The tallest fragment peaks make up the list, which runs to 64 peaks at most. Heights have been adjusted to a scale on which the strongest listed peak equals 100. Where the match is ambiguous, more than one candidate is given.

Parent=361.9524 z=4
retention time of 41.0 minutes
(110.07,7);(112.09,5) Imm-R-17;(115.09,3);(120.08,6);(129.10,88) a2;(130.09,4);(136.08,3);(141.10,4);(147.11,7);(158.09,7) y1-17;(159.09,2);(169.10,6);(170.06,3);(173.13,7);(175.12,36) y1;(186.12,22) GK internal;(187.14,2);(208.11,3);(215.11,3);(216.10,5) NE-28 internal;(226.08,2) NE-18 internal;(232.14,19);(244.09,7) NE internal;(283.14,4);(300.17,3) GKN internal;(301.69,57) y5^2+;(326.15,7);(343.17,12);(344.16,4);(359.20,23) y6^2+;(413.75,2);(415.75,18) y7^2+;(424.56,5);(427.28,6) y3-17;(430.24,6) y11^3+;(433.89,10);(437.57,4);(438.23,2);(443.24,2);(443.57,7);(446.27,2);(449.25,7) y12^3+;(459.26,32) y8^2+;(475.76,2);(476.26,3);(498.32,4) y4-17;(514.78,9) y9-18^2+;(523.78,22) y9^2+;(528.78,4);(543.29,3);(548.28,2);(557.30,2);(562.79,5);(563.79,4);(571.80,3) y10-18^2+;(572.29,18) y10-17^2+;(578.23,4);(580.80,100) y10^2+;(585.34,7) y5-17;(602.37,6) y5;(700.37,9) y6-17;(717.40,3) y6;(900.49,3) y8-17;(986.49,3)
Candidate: VGKNESLDSALRR (99%)
PTMs: none
Formula: C59H105N21O21
Monoisotopic mass: 1443.7794 Da
Cleavages seen: 9 of 12
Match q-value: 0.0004
Protein's organism: Dehalobacter restrictus

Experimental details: Enzymatic digestion was performed using trypsin. Instrument: Orbitrap Exploris 480 (fragmentation by HCD).